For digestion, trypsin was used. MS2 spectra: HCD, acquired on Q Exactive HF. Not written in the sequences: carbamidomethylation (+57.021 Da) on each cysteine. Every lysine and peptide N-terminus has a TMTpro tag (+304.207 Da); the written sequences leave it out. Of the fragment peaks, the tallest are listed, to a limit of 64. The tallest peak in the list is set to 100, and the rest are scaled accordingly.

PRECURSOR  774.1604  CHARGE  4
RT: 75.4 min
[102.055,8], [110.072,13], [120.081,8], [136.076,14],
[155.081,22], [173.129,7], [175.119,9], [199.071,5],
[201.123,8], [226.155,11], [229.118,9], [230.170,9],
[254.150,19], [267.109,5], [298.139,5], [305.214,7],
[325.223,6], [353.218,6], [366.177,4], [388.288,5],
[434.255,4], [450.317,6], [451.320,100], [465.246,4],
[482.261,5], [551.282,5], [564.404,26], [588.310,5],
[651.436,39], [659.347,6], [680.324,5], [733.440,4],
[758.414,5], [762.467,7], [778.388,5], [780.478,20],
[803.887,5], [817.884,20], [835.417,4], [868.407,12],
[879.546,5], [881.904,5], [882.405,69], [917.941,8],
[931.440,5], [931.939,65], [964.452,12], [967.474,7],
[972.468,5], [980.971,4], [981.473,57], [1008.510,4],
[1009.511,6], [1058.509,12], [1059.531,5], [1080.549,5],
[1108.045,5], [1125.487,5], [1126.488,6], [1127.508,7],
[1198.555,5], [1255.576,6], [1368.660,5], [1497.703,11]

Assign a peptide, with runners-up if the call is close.
ENTEGEYAGLEHEVVPGVVESLK
Match confidence: 99%

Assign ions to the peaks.
451.320 y1 +K; 564.404 y2 +L; 651.436 y3 +S; 780.478 y4 +E; 879.546 y5 +V; 434.255 b1 +E; 778.388 b4 +NTE; 835.417 b5 +G; 964.452 b6 +E; 1127.508 b7 +Y; 1198.555 b8 +A; 1255.576 b9 +G; 1368.660 b10 +L; 1497.703 b11 +E; 817.884 b12++ +H; 882.405 b13++ +E; 931.939 b14++ +V; 981.473 b15++ +V; 1058.509 b17++ +PG; 1108.045 b18++ +V; 762.467 y4-H2O; 972.468 b15-H2O++; 155.081 internal PG; 173.129 internal SL-CO; 201.123 internal SL; 229.118 internal EV; 254.150 internal VPG; 267.109 internal EH; 353.218 internal VVPG; 366.177 internal HEV; 465.246 internal HEVV; 482.261 internal PGVVE; 102.055 imm E; 110.072 imm H; 136.076 imm Y; 305.214 intact tag

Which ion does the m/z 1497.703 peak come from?
The identity of the m/z 1497.703 peak is b11: the first 11 residues (ENTEGEYAGLE), charge 1+.

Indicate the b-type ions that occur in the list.
b1, b4, b5, b6, b7, b8, b9, b10, b11, b12, b13, b14, b15, b17 and b18.

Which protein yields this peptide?
Isocitrate dehydrogenase [NAD] regulatory subunit 1, mitochondrial (IDH1, Q8LFC0), residues 148 to 170; number of other genes with the same peptide: 3.